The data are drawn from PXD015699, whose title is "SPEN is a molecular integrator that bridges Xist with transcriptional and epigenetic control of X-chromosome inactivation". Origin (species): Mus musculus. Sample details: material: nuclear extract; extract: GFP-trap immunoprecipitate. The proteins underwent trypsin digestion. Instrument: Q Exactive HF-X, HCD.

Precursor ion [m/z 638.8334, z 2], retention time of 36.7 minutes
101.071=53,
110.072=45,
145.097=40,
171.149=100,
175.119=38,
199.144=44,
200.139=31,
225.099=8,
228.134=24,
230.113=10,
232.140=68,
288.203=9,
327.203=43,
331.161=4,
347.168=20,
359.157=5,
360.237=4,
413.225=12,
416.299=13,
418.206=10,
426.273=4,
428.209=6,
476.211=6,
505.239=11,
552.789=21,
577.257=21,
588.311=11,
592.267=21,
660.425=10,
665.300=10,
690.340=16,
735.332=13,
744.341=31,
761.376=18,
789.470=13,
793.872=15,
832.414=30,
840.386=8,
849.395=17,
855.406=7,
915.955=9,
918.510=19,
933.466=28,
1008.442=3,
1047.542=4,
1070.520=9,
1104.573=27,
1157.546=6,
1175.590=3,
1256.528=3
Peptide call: TAGEEEMIKIR, 99%
Chemical formula: C53H93N15O19S; Calculated mass: 1275.6493 Da; Bonds covered: 9 of 10; Order taken from the database: M7-I8
Peak annotations: 145.097 is a2, 175.119 is y1, 230.113 is b3, 288.203 is y2, 331.161 is a4, 359.157 is b4, 416.299 is y3, 552.789 is y9^2, 588.311 is y10^2, 660.425 is y5, 789.470 is y6, 918.510 is y7, 1047.542 is y8, 1104.573 is y9
Probable co-eluting peptide: VVQVSAGDSHTAALTEDGR (3+, m/z 638.32): 199.144 is b2, 232.140 is y2, 327.203 is b3, 347.168 is y3, 426.273 is b4, 476.211 is y4, 577.257 is y5, 690.340 is y6, 761.376 is y7, 832.414 is y8, 933.466 is y9, 1070.520 is y10